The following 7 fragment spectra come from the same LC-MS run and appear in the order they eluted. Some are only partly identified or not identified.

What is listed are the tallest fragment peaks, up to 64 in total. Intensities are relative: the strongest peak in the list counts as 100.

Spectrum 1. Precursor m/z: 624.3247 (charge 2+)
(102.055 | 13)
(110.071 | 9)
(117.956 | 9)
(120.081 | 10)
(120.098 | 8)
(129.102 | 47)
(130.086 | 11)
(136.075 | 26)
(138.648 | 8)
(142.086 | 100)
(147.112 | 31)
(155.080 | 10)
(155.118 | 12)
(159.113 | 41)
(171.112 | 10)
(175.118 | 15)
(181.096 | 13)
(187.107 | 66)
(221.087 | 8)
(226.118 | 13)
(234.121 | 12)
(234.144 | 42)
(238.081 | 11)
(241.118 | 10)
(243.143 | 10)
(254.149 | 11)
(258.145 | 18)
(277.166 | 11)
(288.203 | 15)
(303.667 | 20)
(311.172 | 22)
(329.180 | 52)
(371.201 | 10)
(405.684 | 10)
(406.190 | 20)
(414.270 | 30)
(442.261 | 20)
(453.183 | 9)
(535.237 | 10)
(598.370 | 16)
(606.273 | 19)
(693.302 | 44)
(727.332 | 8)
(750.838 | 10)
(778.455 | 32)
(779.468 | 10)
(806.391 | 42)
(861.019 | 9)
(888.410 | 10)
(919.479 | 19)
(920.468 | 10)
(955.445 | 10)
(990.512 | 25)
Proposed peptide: K[Carboxymethyl]AAIISAEGDSK
Est. probability: 75%
Assigned peaks: 147.112 = y1, 234.144 = y2, 406.190 = y4, 535.237 = y5, 606.273 = y6, 693.302 = y7, 806.391 = y8, 919.479 = y9, 990.512 = y10, 258.145 = b2, 329.180 = b3, 442.261 = b4, 129.102 = y1-H2O, 130.086 = y1-NH3, 241.118 = b2-NH3, 311.172 = b3-H2O, 159.113 = a1, 414.270 = a4, 102.055 = immonium E

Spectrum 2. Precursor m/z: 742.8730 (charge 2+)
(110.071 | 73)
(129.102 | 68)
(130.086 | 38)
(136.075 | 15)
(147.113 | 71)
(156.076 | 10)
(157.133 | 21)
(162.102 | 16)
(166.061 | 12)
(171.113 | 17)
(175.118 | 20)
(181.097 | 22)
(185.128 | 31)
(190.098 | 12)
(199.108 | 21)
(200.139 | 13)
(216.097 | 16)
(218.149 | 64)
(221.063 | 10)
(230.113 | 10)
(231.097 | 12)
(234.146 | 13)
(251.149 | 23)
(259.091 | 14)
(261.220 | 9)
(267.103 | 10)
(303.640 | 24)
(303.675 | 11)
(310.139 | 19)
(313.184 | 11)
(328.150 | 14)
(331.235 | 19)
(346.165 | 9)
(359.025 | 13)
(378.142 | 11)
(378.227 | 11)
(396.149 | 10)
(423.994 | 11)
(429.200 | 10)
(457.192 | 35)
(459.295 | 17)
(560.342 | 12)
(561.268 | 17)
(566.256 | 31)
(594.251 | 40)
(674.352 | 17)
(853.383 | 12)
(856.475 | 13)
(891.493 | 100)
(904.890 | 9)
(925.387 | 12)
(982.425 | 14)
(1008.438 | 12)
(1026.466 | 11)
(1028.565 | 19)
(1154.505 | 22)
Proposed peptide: PTEEHPAYTQIAK
Est. probability: 99%
Mass error: +0.5 ppm | Backbone bonds with an ion: 9 of 12 | Protein's organism: Homo sapiens
Assigned peaks: 147.113 = y1, 218.149 = y2, 331.235 = y3, 459.295 = y4, 560.342 = y5, 891.493 = y8, 1028.565 = y9, 199.108 = b2, 328.150 = b3, 457.192 = b4, 594.251 = b5, 925.387 = b8, 1026.466 = b9, 1154.505 = b10, 129.102 = y1-H2O, 130.086 = y1-NH3, 200.139 = y2-H2O, 181.097 = b2-H2O, 310.139 = b3-H2O, 1008.438 = b9-H2O, 171.113 = a2, 429.200 = a4, 566.256 = a5, 157.133 = IA-CO internal, 185.128 = IA internal, 230.113 = TQ internal, 231.097 = TE internal, 259.091 = EE internal, 378.142 = EEH-H2O internal, 396.149 = EEH internal, 561.268 = PAYTQ internal, 674.352 = PAYTQI internal, 110.071 = immonium H, 136.075 = immonium Y

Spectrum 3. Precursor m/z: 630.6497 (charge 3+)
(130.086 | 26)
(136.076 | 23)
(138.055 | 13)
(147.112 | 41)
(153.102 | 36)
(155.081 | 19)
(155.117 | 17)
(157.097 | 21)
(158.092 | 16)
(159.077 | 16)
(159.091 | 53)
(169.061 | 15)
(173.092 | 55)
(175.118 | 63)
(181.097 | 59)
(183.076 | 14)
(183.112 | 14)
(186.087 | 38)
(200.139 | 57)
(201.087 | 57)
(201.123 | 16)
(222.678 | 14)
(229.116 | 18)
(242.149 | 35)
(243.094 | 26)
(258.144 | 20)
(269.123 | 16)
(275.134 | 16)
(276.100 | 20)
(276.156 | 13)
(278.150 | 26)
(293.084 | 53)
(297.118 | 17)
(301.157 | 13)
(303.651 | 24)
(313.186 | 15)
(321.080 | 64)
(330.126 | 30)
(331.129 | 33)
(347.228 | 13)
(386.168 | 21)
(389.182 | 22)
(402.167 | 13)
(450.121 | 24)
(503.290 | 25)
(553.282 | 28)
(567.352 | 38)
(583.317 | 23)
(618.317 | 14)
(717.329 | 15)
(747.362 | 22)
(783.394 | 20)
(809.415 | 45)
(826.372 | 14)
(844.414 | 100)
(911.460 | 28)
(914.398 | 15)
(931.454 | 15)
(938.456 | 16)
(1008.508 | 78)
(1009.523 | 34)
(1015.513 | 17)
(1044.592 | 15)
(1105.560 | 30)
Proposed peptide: AEGQLQASPPGAAEGHLEK
Est. probability: 99%
Mass error: -0.3 ppm | Backbone bonds with an ion: 9 of 18 | Protein's organism: Homo sapiens
Assigned peaks: 147.112 = y1, 276.156 = y2, 583.317 = y5, 783.394 = y7, 911.460 = y9, 1008.508 = y10, 1105.560 = y11, 553.282 = y11++, 201.087 = b2, 386.168 = b4, 130.086 = y1-NH3, 258.144 = y2-H2O, 183.076 = b2-H2O, 173.092 = a2, 313.186 = LQA internal

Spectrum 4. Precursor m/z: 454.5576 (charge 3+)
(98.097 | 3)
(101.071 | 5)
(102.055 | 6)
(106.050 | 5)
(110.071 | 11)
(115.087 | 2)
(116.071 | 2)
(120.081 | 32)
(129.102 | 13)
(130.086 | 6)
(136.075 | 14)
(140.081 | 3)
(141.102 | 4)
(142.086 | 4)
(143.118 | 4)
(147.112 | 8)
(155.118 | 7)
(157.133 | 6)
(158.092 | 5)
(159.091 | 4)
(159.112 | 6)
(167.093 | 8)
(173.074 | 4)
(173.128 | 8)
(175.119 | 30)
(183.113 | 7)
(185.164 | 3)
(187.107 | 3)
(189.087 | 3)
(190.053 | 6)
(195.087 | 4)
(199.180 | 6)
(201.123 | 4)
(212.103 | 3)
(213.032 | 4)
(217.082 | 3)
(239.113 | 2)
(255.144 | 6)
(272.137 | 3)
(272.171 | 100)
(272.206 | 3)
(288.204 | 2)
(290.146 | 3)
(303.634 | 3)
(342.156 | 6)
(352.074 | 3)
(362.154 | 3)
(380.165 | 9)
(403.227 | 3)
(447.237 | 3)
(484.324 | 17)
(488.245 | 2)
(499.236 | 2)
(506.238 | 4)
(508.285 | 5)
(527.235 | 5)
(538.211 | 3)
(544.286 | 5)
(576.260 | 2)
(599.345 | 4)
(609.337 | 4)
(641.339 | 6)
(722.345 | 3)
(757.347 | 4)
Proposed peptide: [Carbamidomethyl]-ANHFFTVTDPR
Est. probability: 35%
Competing matches: ANH[Carbamidomethyl]FFTVTDPR 35%
Localization is not certain.
Assigned peaks, taking the likeliest candidate: 175.119 = y1, 272.171 = y2, 488.245 = y4, 380.165 = b3, 527.235 = b4, 158.092 = y1-NH3, 255.144 = y2-NH3, 362.154 = b3-H2O, 757.347 = b6-H2O, 101.071 = a1, 173.128 = TV-CO internal, 183.113 = TV-H2O internal, 189.087 = TD-CO internal, 201.123 = TV internal, 217.082 = TD internal, 110.071 = immonium H, 120.081 = immonium F

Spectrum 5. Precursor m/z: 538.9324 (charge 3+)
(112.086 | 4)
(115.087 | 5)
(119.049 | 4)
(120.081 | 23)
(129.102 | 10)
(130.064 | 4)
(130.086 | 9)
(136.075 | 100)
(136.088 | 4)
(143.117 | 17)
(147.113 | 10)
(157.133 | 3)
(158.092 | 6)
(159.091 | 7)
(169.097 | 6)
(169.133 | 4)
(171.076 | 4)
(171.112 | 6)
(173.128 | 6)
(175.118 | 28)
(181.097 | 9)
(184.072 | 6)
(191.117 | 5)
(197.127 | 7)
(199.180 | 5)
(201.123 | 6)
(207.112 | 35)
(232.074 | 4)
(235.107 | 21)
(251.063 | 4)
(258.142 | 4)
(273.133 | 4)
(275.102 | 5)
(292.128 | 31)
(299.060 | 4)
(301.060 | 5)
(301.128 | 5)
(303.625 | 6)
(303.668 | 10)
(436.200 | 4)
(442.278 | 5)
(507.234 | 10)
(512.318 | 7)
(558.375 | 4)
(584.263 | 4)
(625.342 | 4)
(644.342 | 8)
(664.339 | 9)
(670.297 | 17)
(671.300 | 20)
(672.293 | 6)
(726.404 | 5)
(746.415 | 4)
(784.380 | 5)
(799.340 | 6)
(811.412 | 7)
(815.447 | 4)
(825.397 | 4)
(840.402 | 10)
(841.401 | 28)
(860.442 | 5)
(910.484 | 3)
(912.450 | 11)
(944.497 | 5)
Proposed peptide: RLIEMTAEYAC[Carbamidomethyl]TR with an M+1 precursor
Est. probability: 99%
Backbone bonds with an ion: 6 of 12 | Protein's organism: Homo sapiens
Assigned peaks: 175.118 = y1, 436.200 = y3, 507.234 = y4, 670.297 = y5, 799.340 = y6, 512.318 = b4, 815.447 = b7, 158.092 = y1-NH3, 625.342 = b5-H2O, 112.086 = immonium R-NH3, 136.075 = immonium Y, 671.300 = y5 isotope

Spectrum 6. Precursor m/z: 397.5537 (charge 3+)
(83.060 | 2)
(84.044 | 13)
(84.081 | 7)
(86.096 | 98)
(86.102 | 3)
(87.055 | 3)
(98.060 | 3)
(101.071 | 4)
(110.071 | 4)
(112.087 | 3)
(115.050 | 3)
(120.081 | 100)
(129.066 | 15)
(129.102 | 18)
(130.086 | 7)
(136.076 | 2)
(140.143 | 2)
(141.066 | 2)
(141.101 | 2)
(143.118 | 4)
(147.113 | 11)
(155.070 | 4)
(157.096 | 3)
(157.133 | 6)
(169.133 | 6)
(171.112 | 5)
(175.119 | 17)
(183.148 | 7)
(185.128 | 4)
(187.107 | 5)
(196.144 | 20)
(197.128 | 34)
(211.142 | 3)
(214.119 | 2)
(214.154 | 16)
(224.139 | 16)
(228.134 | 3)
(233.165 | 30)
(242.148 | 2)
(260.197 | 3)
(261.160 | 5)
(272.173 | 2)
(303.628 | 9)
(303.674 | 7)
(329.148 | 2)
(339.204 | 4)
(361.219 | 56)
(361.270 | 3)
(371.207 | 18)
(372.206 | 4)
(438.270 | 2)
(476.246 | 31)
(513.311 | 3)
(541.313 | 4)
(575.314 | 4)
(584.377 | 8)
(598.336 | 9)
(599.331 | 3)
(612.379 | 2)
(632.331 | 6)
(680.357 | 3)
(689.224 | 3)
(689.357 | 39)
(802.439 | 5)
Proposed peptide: QIFLGGVDK[Carboxymethyl]R
Est. probability: 75%
Assigned peaks: 175.119 = y1, 361.219 = y2, 476.246 = y3, 575.314 = y4, 632.331 = y5, 689.357 = y6, 802.439 = y7, 242.148 = b2, 224.139 = b2-H2O, 371.207 = b3-H2O, 541.313 = b5-H2O, 598.336 = b6-H2O, 101.071 = a1, 214.154 = a2, 87.055 = GG-CO internal, 115.050 = GG internal, 129.102 = GV-CO internal, 143.118 = LG-CO internal, 157.096 = GV internal, 171.112 = LG internal, 214.119 = GGV internal, 228.134 = LGG internal, 233.165 = IF-CO internal, 261.160 = IF internal, 329.148 = GGVD internal, 84.044 = immonium Q-NH3, 86.096 = immonium L/I, 112.087 = immonium R-NH3, 120.081 = immonium F

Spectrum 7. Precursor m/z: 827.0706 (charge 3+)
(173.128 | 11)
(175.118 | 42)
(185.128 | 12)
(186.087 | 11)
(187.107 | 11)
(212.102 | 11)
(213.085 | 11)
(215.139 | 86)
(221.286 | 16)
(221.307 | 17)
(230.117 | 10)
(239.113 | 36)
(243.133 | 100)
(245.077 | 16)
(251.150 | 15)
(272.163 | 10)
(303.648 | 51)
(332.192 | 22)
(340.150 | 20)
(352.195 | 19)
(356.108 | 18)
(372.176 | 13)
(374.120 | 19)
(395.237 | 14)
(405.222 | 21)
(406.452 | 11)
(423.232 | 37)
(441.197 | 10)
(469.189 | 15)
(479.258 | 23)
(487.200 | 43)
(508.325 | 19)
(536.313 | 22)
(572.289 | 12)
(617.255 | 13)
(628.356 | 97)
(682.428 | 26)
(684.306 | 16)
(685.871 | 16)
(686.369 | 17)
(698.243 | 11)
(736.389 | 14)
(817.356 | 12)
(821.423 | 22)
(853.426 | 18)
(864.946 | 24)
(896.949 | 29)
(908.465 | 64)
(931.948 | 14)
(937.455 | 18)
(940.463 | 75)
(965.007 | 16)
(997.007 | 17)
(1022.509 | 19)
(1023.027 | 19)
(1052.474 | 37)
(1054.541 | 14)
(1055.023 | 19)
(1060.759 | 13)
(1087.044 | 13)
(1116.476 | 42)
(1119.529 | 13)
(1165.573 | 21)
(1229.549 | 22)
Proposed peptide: LEEDISSSM[Oxidation]TN[Deamidated]STAASRPPVTLR
Est. probability: 98%
Mass error: -0.3 ppm | Backbone bonds with an ion: 11 of 22 | Protein's organism: Homo sapiens
Assigned peaks: 175.118 = y1, 682.428 = y6, 628.356 = y12++, 685.871 = y13++, 736.389 = y14++, 853.426 = y16++, 896.949 = y17++, 940.463 = y18++, 997.007 = y19++, 243.133 = b2, 372.176 = b3, 487.200 = b4, 864.946 = y17-CH4SO++, 908.465 = y18-CH4SO++, 931.948 = y18-NH3++, 965.007 = y19-CH4SO++, 469.189 = b4-H2O, 215.139 = a2, 356.108 = EED-H2O internal, 374.120 = EED internal, 686.369 = y13++ isotope

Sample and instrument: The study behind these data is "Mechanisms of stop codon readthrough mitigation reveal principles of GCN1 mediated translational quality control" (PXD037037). Organisms in this study: Caenorhabditis elegans and Homo sapiens. Digestion: trypsin. The fragmentation method was HCD, and the measurements were made on Q Exactive HF.